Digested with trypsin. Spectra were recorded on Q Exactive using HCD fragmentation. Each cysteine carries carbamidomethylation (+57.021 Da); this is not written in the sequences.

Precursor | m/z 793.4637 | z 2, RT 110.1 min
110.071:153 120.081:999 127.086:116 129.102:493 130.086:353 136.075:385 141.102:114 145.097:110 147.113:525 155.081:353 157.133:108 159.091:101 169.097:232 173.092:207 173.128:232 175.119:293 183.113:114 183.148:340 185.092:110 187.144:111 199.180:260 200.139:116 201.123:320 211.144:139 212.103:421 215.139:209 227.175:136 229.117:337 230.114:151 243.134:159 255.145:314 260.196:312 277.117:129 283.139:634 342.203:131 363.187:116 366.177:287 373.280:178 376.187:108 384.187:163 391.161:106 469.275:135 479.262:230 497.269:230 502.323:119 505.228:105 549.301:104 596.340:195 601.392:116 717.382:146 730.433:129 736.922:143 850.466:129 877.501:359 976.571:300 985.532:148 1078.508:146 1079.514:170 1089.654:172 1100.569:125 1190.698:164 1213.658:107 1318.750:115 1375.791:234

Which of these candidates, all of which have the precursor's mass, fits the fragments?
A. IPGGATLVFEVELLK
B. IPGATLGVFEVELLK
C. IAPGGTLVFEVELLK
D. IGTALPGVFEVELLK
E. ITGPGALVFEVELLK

Answer: A, IPGGATLVFEVELLK.

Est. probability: 99%
Assignments: F immonium = 120.08, y1-H2O = 129.10, y1-NH3 = 130.09, y1 = 147.11, a2 = 183.15, b2 = 211.14, int. PGG = 212.10, int. GAT = 230.11, y2 = 260.20, int. PGGA = 283.14, int. VEL = 342.20, y3 = 373.28, int. VFE = 376.19, int. PGGAT = 384.19, a6 = 469.28, b6-H2O = 479.26, b6 = 497.27, y4 = 502.32, int. FEVE = 505.23, y5 = 601.39, y6 = 730.43, y14^2 = 736.92, y7 = 877.50, y8 = 976.57, b10 = 985.53, y9 = 1089.65, y10 = 1190.70, b12 = 1213.66, y12 = 1318.75, y13 = 1375.79